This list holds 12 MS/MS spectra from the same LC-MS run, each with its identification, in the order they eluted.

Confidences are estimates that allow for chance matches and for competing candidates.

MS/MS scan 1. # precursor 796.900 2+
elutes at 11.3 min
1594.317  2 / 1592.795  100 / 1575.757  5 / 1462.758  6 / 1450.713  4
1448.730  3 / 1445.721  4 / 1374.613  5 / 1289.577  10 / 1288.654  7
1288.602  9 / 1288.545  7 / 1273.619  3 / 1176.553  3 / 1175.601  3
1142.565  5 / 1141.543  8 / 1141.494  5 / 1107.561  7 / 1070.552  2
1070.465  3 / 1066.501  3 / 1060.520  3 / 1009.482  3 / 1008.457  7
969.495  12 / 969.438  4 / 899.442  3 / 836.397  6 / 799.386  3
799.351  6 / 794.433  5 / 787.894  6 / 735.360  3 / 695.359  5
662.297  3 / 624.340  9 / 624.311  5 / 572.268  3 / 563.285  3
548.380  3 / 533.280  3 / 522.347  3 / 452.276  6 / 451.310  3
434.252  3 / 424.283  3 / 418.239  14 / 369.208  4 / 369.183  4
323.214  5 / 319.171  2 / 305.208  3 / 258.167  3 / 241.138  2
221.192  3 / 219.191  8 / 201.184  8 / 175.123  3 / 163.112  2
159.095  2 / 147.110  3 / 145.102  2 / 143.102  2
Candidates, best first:
#1 (+304.21)-FGDAVHEDVGSR, high, 99%
Modifications: an iTRAQ 8-plex tag on the N-terminus; Cleavages seen: 7 of 11; Measured neutral mass: 1591.785 Da
Identified fragments: 305.21 whole tag | 319.17 y(3) | 418.24 y(4) | 424.28 a(1) | 452.28 b(1) | 624.34 b(3) | 695.36 b(4) | 787.89 prec-H2O++ | 794.43 b(5) | 1060.52 b(7) | 1066.50 y(10)-H2O | 1141.54 y(11) | 1592.80 prec

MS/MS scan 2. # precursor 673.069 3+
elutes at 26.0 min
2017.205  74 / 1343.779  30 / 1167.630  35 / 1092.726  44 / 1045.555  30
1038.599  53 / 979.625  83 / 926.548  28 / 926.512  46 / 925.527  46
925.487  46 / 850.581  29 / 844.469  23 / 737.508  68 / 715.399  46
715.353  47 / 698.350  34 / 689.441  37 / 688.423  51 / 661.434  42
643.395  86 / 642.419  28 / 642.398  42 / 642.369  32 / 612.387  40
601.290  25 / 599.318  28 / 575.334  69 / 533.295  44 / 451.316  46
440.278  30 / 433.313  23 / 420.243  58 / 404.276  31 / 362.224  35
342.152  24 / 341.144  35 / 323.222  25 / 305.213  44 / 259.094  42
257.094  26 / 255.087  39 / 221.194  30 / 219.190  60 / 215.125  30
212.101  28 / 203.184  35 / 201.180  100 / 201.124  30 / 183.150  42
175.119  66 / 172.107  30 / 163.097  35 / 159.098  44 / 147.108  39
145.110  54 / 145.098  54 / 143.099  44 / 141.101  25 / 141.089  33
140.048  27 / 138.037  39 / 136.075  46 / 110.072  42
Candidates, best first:
#1 (+304.21)-K(+304.21)IEIPLPNELSR, fairly high, 90%
Modifications: an iTRAQ 8-plex tag on the N-terminus and an iTRAQ 8-plex tag on K1; Cleavages seen: 5 of 11; Measured neutral mass: 2016.185 Da
Identified fragments: 175.12 y(1) | 305.21 whole tag | 601.29 y(5)-NH3 | 698.35 y(6)-NH3 | 737.51 b(1) | 850.58 b(2) | 925.53 y(8) | 979.63 b(3) | 1038.60 y(9) | 1092.73 b(4) | 1167.63 y(10)

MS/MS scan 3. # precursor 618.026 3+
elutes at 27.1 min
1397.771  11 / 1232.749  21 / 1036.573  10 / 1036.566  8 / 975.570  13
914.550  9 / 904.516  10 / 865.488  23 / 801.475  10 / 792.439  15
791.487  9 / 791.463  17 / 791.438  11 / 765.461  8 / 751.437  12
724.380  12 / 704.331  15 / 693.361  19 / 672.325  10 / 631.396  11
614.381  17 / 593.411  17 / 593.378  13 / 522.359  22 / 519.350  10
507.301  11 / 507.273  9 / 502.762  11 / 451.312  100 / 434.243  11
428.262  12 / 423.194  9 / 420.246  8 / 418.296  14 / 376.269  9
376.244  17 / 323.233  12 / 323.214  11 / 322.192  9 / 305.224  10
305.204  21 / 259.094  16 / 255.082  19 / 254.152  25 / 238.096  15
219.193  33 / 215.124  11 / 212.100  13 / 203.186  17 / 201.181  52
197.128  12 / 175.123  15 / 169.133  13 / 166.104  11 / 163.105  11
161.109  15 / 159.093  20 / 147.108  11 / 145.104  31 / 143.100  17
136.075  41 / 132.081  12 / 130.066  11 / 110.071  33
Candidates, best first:
#1 (+304.21)-TISANIAANVAAK(+304.21), fairly high, 90%
Modifications: an iTRAQ 8-plex tag on the N-terminus and an iTRAQ 8-plex tag on K13; Cleavages seen: 5 of 12; Measured neutral mass: 1851.056 Da
Identified fragments: 451.31 y(1) | 519.35 b(2) | 522.36 y(2) | 791.46 b(5) | 975.57 b(7)

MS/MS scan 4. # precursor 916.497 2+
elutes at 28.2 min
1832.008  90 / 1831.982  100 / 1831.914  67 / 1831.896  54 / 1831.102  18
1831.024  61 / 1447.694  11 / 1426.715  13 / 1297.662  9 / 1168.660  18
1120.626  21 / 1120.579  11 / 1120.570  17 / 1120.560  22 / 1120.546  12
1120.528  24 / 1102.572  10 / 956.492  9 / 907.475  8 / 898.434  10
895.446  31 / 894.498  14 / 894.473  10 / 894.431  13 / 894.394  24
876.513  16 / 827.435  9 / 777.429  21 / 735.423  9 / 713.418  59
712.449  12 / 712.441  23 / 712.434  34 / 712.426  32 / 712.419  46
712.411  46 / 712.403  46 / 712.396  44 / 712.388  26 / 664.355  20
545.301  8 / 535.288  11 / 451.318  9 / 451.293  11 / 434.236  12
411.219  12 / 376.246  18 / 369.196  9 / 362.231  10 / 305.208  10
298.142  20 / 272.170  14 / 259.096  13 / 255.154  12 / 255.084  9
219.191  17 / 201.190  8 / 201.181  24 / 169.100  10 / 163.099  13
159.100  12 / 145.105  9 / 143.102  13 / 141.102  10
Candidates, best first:
#1 (+304.21)-TEEIVEDPMVIPR, fairly high, 90%
Modifications: an iTRAQ 8-plex tag on the N-terminus; Cleavages seen: 8 of 12; Measured neutral mass: 1830.979 Da
Identified fragments: 272.17 y(2) | 664.36 b(3) | 712.42 y(6) | 777.43 b(4) | 827.44 y(7) | 876.51 b(5) | 907.48 prec-H2O++ | 956.49 y(8) | 1102.57 b(7)-H2O | 1120.57 b(7) | 1168.66 y(10) | 1297.66 y(11) | 1426.72 y(12) | 1831.98 prec

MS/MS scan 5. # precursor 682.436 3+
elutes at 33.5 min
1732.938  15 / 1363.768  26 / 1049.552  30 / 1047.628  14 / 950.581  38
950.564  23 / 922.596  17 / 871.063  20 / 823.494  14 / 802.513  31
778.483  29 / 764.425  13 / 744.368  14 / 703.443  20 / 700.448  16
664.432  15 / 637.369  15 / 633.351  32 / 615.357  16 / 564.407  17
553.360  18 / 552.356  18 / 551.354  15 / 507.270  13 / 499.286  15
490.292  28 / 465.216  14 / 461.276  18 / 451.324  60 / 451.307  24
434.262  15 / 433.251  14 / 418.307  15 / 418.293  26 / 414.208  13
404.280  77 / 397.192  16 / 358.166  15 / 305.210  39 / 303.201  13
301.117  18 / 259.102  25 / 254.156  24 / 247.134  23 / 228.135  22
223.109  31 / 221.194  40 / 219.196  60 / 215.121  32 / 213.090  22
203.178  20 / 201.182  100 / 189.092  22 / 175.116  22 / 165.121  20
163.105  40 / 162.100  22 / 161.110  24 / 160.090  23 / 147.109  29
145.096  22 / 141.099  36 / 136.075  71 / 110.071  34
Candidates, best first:
#1 (+304.21)-VFLNIITGK(+304.21)K(+304.21), fairly high, 90%
Modifications: an iTRAQ 8-plex tag on the N-terminus, an iTRAQ 8-plex tag on K9 and an iTRAQ 8-plex tag on K10; Cleavages seen: 5 of 9; Measured neutral mass: 2044.286 Da
Identified fragments: 404.28 b(1) | 451.32 y(1) | 551.35 b(2) | 664.43 b(3) | 778.48 b(4)

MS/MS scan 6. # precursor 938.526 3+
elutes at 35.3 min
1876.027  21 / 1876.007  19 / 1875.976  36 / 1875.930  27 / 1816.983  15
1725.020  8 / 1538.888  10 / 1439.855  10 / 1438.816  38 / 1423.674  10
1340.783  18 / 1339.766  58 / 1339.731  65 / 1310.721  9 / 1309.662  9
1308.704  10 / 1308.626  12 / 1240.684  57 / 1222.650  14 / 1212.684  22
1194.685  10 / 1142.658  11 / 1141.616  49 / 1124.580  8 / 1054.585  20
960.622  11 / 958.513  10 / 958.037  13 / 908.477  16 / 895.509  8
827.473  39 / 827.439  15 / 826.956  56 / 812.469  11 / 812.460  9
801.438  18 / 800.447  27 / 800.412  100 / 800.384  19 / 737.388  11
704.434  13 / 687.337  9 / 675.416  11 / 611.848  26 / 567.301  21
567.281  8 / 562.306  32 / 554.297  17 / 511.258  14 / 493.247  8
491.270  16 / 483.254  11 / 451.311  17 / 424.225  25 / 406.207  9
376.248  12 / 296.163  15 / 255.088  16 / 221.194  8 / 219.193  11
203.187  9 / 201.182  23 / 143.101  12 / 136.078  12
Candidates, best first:
#1 (+304.21)-VRDHIESVVVVDYVVPPTQSASL, fairly high, 90%
Modifications: an iTRAQ 8-plex tag on the N-terminus; Cleavages seen: 11 of 22; Measured neutral mass: 2812.556 Da
Identified fragments: 136.08 Imm-Y | 562.31 b(7)-H2O++ | 611.85 b(8)-H2O++ | 675.42 b(3) | 800.41 y(8) | 812.47 b(4) | 826.96 b(12)++ | 908.48 b(13)++ | 958.04 b(14)++ | 1054.59 b(6) | 1124.58 b(7)-NH3 | 1141.62 b(7) | 1240.68 b(8) | 1339.77 b(9) | 1438.82 b(10)

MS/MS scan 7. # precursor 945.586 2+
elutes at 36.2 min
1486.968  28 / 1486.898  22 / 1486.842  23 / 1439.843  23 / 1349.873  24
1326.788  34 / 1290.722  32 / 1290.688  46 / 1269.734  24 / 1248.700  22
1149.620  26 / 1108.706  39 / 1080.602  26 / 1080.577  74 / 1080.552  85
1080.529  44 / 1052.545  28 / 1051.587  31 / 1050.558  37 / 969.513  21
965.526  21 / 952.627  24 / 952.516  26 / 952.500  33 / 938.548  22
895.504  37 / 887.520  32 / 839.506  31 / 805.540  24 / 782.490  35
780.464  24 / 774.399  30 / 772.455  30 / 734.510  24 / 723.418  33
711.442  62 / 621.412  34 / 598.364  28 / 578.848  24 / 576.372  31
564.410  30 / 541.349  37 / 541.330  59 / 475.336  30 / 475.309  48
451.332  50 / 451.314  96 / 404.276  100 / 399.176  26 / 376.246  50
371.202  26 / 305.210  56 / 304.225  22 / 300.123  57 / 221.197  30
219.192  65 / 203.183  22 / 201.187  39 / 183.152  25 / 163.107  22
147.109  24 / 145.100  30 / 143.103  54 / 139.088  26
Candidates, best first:
#1 (+304.21)-VHGLAGVFALGLK(+304.21), high, 99%
Modifications: an iTRAQ 8-plex tag on the N-terminus and an iTRAQ 8-plex tag on K13; Cleavages seen: 12 of 12; Measured neutral mass: 1889.157 Da
Identified fragments: 404.28 b(1) | 451.31 y(1) | 541.35 b(2) | 564.41 y(2) | 578.85 b(9)++ | 598.36 b(3) | 621.41 y(3) | 711.44 b(4) | 734.51 y(4) | 782.49 b(5) | 805.54 y(5) | 839.51 b(6) | 952.63 y(6) | 1108.71 y(8) | 1326.79 b(11) | 1439.84 b(12) | 1486.90 y(12)

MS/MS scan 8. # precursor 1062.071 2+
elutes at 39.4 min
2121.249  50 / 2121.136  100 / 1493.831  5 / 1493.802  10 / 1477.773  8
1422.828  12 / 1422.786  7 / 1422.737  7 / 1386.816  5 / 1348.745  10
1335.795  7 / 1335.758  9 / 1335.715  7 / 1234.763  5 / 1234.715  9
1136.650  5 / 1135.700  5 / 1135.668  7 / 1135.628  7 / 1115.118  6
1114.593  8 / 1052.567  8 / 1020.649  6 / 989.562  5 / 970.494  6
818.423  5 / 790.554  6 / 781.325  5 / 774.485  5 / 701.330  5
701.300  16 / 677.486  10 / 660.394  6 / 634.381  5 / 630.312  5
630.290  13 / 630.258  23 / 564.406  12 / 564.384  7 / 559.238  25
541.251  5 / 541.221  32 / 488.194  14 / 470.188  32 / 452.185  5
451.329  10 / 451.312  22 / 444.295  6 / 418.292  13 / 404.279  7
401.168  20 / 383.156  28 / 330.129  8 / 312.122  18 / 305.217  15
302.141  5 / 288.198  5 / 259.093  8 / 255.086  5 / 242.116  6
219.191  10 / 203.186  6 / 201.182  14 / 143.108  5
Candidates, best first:
#1 (+42.01)-GETASAAASTVDDDLLLK(+304.21), high, 99%
Modifications: acetylation on the N-terminus and an iTRAQ 8-plex tag on K18; Cleavages seen: 12 of 17; Measured neutral mass: 2122.127 Da
Identified fragments: 302.14 a(3) | 312.12 b(3)-H2O | 330.13 b(3) | 383.16 b(4)-H2O | 401.17 b(4) | 451.31 y(1) | 470.19 b(5)-H2O | 488.19 b(5) | 541.22 b(6)-H2O | 559.24 b(6) | 564.41 y(2) | 677.49 y(3) | 701.30 b(8) | 1135.67 y(7) | 1234.72 y(8) | 1335.76 y(9) | 1422.79 y(10) | 1493.83 y(11)

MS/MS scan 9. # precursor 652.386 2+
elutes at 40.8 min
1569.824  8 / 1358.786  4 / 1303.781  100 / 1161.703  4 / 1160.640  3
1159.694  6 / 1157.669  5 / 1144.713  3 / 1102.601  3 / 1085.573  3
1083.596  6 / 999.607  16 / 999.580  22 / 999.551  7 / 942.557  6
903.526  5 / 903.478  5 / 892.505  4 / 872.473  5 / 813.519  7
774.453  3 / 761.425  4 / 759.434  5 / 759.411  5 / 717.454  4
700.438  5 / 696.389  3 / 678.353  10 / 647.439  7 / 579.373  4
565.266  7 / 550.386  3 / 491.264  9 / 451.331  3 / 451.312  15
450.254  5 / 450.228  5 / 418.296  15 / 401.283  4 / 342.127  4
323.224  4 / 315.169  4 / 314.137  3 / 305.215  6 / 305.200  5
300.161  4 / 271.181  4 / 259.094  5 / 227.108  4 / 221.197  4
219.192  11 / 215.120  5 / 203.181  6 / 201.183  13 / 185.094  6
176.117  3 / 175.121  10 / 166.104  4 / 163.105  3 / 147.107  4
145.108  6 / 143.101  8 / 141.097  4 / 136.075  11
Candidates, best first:
#1 (+304.21)-GELIGEILR, fairly high, 90%
Modifications: an iTRAQ 8-plex tag on the N-terminus; Cleavages seen: 7 of 8; Measured neutral mass: 1302.757 Da
Identified fragments: 175.12 y(1) | 271.18 y(2)-NH3 | 305.22 whole tag | 401.28 y(3) | 700.44 y(6) | 717.45 b(4) | 774.45 b(5) | 813.52 y(7) | 903.53 b(6) | 942.56 y(8)

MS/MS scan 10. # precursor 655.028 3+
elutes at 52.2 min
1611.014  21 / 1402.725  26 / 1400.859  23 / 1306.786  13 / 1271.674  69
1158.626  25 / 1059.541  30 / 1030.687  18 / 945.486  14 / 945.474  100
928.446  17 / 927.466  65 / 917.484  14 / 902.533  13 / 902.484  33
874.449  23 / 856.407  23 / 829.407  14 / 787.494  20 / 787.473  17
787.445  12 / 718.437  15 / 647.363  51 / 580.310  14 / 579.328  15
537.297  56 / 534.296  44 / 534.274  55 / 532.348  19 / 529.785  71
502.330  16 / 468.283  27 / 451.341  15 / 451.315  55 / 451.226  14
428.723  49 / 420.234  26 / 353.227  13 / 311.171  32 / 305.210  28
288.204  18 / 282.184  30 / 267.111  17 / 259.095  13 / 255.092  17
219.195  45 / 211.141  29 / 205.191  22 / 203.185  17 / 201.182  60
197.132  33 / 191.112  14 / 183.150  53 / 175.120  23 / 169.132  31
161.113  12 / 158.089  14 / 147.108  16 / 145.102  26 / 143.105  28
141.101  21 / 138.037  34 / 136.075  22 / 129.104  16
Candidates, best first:
#1 (+304.21)-DNLLSTLDGVEILTR, fairly high, 90%
Modifications: an iTRAQ 8-plex tag on the N-terminus; Cleavages seen: 7 of 14; Measured neutral mass: 1962.062 Da
Identified fragments: 158.09 y(1)-NH3 | 175.12 y(1) | 305.21 whole tag | 420.23 b(1) | 502.33 y(4) | 534.27 b(2) | 647.36 b(3) | 787.47 y(7) | 902.48 y(8) | 1158.63 b(8)-H2O

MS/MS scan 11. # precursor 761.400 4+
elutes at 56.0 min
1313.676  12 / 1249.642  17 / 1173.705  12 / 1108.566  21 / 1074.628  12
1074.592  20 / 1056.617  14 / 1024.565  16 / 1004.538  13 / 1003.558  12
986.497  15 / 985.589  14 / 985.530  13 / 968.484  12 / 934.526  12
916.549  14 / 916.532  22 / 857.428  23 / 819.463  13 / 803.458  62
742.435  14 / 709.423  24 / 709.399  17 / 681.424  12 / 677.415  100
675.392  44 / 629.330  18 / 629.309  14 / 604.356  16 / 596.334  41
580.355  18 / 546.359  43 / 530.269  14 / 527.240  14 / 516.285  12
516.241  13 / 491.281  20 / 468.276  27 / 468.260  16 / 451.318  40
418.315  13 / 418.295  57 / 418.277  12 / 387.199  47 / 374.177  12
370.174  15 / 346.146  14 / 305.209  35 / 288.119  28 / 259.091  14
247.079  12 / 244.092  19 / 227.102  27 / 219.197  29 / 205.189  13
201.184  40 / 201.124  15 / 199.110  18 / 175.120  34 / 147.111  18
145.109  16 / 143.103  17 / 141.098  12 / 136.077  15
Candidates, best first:
#1 (+304.21)-IQEQLSAVTADMVMLSTNEPEK(+304.21), high, 99%
Modifications: an iTRAQ 8-plex tag on the N-terminus and an iTRAQ 8-plex tag on K22; Cleavages seen: 11 of 21; Measured neutral mass: 3041.571 Da
Identified fragments: 288.12 int(TAD) | 305.21 whole tag | 418.30 b(1) | 451.32 y(1) | 546.36 b(2) | 580.36 y(2) | 675.39 b(3) | 677.42 y(3) | 803.46 b(4) | 916.55 b(5) | 1003.56 b(6) | 1004.54 y(6)-NH3 | 1056.62 b(7)-H2O | 1074.59 b(7) | 1108.57 y(7)

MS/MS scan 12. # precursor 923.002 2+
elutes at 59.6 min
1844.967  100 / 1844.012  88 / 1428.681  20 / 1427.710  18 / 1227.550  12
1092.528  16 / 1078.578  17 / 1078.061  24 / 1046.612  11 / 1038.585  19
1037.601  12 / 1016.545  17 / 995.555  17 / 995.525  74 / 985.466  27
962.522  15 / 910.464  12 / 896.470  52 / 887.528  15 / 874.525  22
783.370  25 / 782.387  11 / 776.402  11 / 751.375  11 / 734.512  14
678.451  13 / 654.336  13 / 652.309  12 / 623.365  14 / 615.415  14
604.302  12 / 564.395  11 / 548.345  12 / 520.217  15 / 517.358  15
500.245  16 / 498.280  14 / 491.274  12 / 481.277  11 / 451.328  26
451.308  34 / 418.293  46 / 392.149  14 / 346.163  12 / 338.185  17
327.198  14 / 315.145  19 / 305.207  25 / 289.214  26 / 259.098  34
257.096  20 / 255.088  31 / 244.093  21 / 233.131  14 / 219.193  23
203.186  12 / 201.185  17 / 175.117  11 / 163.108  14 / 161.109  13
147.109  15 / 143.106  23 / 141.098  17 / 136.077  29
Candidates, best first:
#1 (+304.21)-ISLLEWFANEYR, fairly high, 90%
Modifications: an iTRAQ 8-plex tag on the N-terminus; Cleavages seen: 6 of 11; Measured neutral mass: 1843.989 Da
Identified fragments: 136.08 Imm-Y | 175.12 y(1) | 338.19 y(2) | 418.29 b(1) | 652.31 y(5) | 985.47 y(7) | 1046.61 b(6) | 1427.71 y(11)

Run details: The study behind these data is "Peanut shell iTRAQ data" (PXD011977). In terms of species, the sample is from Arachis hypogaea. The sample: run type: fraction series; material: shell; extract: high-pH reversed-phase peptide fraction; itraq channels: mixed treatment conditions. The peptides come from proteins digested with trypsin. For these measurements the instrument was TripleTOF 5600.